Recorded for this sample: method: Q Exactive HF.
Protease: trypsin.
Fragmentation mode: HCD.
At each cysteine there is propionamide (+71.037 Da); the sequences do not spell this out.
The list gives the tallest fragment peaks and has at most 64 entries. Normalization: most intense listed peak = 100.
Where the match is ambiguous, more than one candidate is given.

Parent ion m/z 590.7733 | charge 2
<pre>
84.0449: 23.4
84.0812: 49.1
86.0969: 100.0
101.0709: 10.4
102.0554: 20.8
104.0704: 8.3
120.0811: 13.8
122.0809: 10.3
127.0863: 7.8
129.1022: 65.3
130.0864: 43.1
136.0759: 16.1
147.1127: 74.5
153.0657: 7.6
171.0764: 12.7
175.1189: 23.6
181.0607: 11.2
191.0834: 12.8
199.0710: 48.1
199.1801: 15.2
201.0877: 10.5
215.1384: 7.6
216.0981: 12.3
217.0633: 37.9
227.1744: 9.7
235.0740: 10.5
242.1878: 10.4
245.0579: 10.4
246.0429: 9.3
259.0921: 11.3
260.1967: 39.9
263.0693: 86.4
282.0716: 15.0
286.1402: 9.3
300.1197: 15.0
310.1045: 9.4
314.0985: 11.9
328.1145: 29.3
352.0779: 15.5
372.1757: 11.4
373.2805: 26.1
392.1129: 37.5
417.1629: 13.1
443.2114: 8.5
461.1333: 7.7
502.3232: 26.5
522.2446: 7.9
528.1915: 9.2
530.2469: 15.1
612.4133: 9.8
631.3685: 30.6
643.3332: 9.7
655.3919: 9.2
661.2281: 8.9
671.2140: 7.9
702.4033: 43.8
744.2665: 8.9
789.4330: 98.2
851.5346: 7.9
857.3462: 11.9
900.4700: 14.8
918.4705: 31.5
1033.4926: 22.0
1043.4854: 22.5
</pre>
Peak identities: 147.11 is y_1; 260.20 is y_2; 373.28 is y_3; 502.32 is y_4; 631.37 is y_5; 702.40 is y_6; 789.43 is y_7; 918.47 is y_8; 263.07 is b_2; 392.11 is b_3; 129.10 is y_1-H2O; 130.09 is y_1-NH3; 242.19 is y_2-H2O; 900.47 is y_8-H2O; 199.07 is b_2-CH4SO; 245.06 is b_2-H2O; 328.11 is b_3-CH4SO; 461.13 is b_4-H2O; 744.27 is b_7-CH4SO; 857.35 is b_8-CH4SO; 235.07 is a_2; 199.18 is internal LL-CO; 201.09 is internal AE; 227.17 is internal LL; 259.09 is internal EE; 372.18 is internal EEL; 417.16 is internal ESAE; 443.21 is internal AEEL; 84.04 is imm. E-H2O; 84.08 is imm. K-NH3; 86.10 is imm. L/I; 102.06 is imm. E
ID: M(+15.99)DESAEELLK
Confidence: 99%
PTMs: oxidation on M1
Monoisotopic mass: 1179.5329 Da
Precursor error: -0.7 ppm
Source protein: ATP synthase subunit alpha, chloroplastic (atpA, A0A891ZMQ0)
Location: 482-491
Measured neutral mass: 1179.532 Da